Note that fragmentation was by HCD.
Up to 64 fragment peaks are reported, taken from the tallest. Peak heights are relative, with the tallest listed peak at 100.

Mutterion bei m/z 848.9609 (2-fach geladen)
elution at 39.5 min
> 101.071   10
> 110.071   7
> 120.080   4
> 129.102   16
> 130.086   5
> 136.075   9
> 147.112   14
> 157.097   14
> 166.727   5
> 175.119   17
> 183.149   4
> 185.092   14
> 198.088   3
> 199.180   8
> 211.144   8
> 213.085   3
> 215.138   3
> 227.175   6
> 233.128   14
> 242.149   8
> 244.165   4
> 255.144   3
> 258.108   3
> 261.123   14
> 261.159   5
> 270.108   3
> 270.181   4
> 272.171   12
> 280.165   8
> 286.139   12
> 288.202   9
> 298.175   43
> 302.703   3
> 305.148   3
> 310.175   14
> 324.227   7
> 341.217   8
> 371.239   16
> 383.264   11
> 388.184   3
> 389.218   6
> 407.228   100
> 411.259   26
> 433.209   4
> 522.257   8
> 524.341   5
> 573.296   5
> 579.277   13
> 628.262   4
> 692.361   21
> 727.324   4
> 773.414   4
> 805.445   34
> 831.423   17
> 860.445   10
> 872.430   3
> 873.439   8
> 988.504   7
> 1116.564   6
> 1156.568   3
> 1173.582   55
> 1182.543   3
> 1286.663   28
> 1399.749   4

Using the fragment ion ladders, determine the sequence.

The neutral mass of the precursor (m/z 848.9609, 2+) is 1695.907 Da.

Take water plus a proton (19.018) as the start and read the y series from the C-terminus:
y1 175.119: +156.101 = R
y2 272.171: +97.052 = P
y3 371.239: +99.068 = V
y5 573.296: +202.057 = a gap consistent with D + S
y7 773.414: +200.118 = a gap consistent with L/I + S, or T + V
y8 860.445: +87.031 = S
y9 988.504: +128.059 = Q
y10 1116.564: +128.060 = Q
y11 1173.582: +57.018 = G
y12 1286.663: +113.081 = L/I
y13 1399.749: +113.086 = L/I
Step from the last y ion to MH+: 297.17 = a stretch of undetermined residues

b ladder as read from the N-terminus, with a proton (1.007) as the base:
b2 185.092: +184.085 = a gap consistent with P + S
b3 298.175: +113.083 = L/I
b4 411.259: +113.084 = L/I
b5 524.341: +113.082 = L/I

Reading, N- to C-terminus: (184.085 Da)LLLGQQS(200.118 Da)(202.057 Da)VPR (unresolved stretches are given as masses). L is written for L/I.

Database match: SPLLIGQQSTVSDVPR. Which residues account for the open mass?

184.085 = SP (calculated 184.085)
200.118 = TV (calculated 200.116)
202.057 = SD (calculated 202.059)
Its calculated mass is 1695.916 Da, and the precursor gives 1695.907.

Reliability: 99%
Identified fragments: 1173.582 is y11; 298.175 is b3; 805.445 is y15 2+; 1286.663 is y12; 411.259 is b4; 175.119 is y1; 371.239 is y3; 185.092 is b2; 157.097 is a2; 272.171 is y2; 383.264 is a4; 101.071 is immonium Q; 860.445 is y8; 211.144 is PL internal; 199.180 is LL-CO internal; 280.165 is b3-H2O; 988.504 is y9; 324.227 is PLL internal; 227.175 is LL internal; 1116.564 is y10; 524.341 is b5; 573.296 is y5; 270.181 is a3; 1399.749 is y13; 183.149 is PL-CO internal; 773.414 is y7; 255.144 is y2-NH3